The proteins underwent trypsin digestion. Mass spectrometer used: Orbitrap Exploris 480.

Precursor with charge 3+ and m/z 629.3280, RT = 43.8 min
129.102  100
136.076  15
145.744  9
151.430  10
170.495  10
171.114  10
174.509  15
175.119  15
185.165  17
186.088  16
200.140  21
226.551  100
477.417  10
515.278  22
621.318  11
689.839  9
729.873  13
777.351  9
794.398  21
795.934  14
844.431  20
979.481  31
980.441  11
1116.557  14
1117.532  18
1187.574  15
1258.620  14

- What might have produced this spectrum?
  AKVESIAAHGINC[+57.0215]FVNR [0.99]

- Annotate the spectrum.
  y(1) at 175.12, y(8) at 979.48, y(9) at 1116.56, y(10) at 1187.57, y(11) at 1258.62, y(13) 2+ at 729.87, y(14) 2+ at 794.40, b(2) at 200.14, b(5) at 515.28

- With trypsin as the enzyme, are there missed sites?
  Yes: after K2 (1 in all).